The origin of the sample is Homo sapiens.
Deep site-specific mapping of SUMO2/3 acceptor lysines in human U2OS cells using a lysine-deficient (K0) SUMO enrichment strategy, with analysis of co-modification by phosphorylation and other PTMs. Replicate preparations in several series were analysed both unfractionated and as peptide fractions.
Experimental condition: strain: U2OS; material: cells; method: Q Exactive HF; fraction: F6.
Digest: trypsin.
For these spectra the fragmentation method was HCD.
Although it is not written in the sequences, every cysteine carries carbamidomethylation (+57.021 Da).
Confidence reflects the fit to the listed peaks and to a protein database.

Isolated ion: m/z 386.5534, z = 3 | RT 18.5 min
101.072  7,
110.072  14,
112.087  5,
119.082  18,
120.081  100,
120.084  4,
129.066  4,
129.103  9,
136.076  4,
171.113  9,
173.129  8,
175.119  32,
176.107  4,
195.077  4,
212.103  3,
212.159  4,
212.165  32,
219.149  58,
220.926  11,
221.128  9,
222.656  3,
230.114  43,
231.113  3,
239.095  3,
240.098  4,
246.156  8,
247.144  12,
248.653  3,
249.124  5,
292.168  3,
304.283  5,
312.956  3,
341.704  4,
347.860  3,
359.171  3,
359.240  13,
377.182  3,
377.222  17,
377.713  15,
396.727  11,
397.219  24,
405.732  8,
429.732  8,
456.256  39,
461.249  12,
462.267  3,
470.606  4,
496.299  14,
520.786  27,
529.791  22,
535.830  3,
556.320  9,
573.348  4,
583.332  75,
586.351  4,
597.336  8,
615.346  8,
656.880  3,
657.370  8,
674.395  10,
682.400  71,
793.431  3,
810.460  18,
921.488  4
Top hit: VFTQVSHLAR
Estimated confidence: very strong, 99%
Alternatives: nothing close
Mods: none; Monoisotopic mass: 1156.6353 Da; Error: +2.7 ppm; Intensity explained: 72%; Protein: Zinc finger protein 766 (ZNF766, Q5HY98); Residues: 391-400; Taxon: Homo sapiens; Measured neutral mass: 1156.638 Da; Residues whose order the peaks leave open: none
Peak annotations:
101.072  7 immonium Q,
110.072  14 immonium H,
112.087  5 immonium R-NH3,
119.082  18 unassigned,
120.081  100 immonium F,
120.084  4 unassigned,
129.066  4 unassigned,
129.103  9 unassigned,
136.076  4 unassigned,
171.113  9 unassigned,
173.129  8 unassigned,
175.119  32 y_1+,
176.107  4 unassigned,
195.077  4 unassigned,
212.103  3 internal-TQ-H2O,
212.159  4 unassigned,
212.165  32 unassigned,
219.149  58 a_2+,
220.926  11 unassigned,
221.128  9 internal-FT-CO,
222.656  3 unassigned,
230.114  43 internal-TQ,
231.113  3 internal-FT-H2O,
239.095  3 unassigned,
240.098  4 unassigned,
246.156  8 y_2+,
247.144  12 b_2+,
248.653  3 y_4++,
249.124  5 internal-FT,
292.168  3 y_5++,
304.283  5 unassigned,
312.956  3 unassigned,
341.704  4 y_6++,
347.860  3 unassigned,
359.171  3 internal-FTQ-H2O,
359.240  13 y_3+,
377.182  3 internal-FTQ,
377.222  17 unassigned,
377.713  15 unassigned,
396.727  11 y_7-H2O++,
397.219  24 y_7-NH3++,
405.732  8 y_7++,
429.732  8 unassigned,
456.256  39 y_8++,
461.249  12 unassigned,
462.267  3 unassigned,
470.606  4 unassigned,
496.299  14 y_4+,
520.786  27 y_9-H2O++,
529.791  22 y_9++,
535.830  3 unassigned,
556.320  9 unassigned,
573.348  4 unassigned,
583.332  75 y_5+,
586.351  4 unassigned,
597.336  8 unassigned,
615.346  8 unassigned,
656.880  3 unassigned,
657.370  8 unassigned,
674.395  10 unassigned,
682.400  71 y_6+,
793.431  3 y_7-NH3+,
810.460  18 y_7+,
921.488  4 unassigned